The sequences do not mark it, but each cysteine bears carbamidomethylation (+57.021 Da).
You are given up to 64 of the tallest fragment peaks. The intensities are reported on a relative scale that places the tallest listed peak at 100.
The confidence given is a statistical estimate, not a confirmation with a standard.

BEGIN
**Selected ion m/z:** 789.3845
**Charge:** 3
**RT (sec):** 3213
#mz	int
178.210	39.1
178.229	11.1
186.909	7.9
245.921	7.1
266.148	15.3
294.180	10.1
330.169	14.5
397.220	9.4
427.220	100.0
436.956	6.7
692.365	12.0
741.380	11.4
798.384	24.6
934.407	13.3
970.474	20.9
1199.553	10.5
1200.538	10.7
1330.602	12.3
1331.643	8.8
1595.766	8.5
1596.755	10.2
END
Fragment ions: 294.180 is internal PPV | 330.169 is y3 | 397.220 is internal PGK(+114.04) | 427.220 is y4 | 692.365 is y7 | 741.380 is b7 | 970.474 is b19++
Candidate: GSSLPGK(+114.04)PTSPHNGQDPPAPPVD
P(correct): 0.60

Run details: In terms of species, the sample is from Homo sapiens. Recorded for this sample: strain: HEK293T; material: cells; genotype: mysterin RING finger and ATPase mutant (H4014N/K2426A/K2775A) overexpression; extract: K-ε-GG ubiquitin remnant peptide enrichment. Proteolysis: trypsin. How were the spectra acquired? On Orbitrap Fusion Lumos, using HCD.